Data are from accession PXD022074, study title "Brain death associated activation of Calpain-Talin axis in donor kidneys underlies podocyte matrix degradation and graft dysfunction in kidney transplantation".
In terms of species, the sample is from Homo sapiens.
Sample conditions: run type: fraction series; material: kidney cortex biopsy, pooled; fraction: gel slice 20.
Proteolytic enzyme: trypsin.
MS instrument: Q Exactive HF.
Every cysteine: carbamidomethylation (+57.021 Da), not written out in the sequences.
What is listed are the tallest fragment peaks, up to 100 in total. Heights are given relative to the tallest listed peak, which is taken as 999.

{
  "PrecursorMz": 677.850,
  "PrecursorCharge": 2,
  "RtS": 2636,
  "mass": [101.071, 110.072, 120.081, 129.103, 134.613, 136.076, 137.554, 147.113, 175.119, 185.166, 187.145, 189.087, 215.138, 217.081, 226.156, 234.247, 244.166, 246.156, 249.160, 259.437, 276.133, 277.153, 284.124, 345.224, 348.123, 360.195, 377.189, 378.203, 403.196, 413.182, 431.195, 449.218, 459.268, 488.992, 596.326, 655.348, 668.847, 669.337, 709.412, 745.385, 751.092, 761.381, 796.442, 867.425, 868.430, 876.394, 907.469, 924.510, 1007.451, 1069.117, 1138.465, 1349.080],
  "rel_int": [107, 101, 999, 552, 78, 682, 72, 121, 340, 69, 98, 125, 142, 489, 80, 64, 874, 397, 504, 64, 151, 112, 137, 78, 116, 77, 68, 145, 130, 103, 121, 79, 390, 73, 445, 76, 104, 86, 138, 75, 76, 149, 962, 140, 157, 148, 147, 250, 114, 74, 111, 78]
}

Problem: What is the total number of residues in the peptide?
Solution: Residue count: 12.

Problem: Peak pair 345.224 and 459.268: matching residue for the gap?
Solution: The observed gap, 114.044, agrees with the residue mass of asparagine (N), 114.043.

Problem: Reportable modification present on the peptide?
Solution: Yes, the peptide is modified: cyclisation to pyroglutamate on the N-terminus.

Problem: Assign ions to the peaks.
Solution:
- y1 +R, 175.119
- y3 +GL, 345.224
- y4 +N, 459.268
- y5 +H, 596.326
- y6 +L, 709.412
- y7 +S, 796.442
- y8 +Q, 924.510
- b3 +[Gln->pyro-Glu]-QAT, 284.124
- b4 +F, 431.195
- y8-NH3, 907.469
- b4-H2O, 413.182
- a4, 403.196
- prec-H2O++, 668.847
- prec-NH3++, 669.337
- immonium Q, 101.071
- immonium H, 110.072
- immonium F, 120.081

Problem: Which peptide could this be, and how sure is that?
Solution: {"[Gln->pyro-Glu]-QATFQSLHNGLR": "99%"}

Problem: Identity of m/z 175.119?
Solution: It is y1 at m/z 175.119: the last residue (R), charge 1+.

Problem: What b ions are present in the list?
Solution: b3 and b4.

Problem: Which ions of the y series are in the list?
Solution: y1, y3, y4, y5, y6, y7 and y8.

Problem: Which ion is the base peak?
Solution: m/z 120.081 is immonium F: the immonium ion of phenylalanine.